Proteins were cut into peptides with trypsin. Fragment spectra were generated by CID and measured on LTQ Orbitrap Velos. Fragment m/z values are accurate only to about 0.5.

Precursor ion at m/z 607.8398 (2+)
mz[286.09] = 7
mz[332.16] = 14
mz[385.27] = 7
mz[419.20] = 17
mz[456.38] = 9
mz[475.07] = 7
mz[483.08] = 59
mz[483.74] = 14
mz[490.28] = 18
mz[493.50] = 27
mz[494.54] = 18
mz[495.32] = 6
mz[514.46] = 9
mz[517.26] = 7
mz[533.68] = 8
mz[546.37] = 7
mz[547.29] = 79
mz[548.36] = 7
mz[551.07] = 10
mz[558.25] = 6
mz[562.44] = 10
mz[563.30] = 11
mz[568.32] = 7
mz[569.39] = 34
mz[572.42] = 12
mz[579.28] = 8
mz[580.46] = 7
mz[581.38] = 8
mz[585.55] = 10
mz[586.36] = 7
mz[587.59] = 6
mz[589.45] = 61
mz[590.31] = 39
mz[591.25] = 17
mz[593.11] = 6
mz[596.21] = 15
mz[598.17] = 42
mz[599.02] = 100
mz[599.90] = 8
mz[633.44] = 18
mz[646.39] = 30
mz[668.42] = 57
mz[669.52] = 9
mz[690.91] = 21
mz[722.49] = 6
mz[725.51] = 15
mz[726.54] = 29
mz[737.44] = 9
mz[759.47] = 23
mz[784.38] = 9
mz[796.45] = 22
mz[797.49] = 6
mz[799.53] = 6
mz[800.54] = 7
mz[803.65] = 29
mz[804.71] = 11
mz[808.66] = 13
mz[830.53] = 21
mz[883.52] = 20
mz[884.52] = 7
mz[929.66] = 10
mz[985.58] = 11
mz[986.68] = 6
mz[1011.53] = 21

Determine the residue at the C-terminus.
Lysine [K].

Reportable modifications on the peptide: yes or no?
No reportable modification.

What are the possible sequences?
GEVVALVGASGAGK - secure, 99%

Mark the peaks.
[(286.09, "b3+"), (332.16, "y4+"), (385.27, "b4+"), (419.20, "y5+"), (456.38, "b5+ or y11-H2O++"), (490.28, "y6+"), (547.29, "y7+"), (548.36, "y7+ isotope"), (569.39, "b6+"), (579.28, "y13++"), (599.02, "precursor-H2O++"), (646.39, "y8+"), (668.42, "b7+"), (669.52, "b7+ isotope"), (725.51, "b8+"), (759.47, "y9+"), (796.45, "b9+"), (797.49, "b9+ isotope"), (830.53, "y10+"), (883.52, "b10+"), (884.52, "b10+ isotope"), (929.66, "y11+"), (1011.53, "b12+")]

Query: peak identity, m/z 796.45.
The m/z 796.45 peak is b9+, meaning the first 9 residues (GEVVALVGA), charge 1+.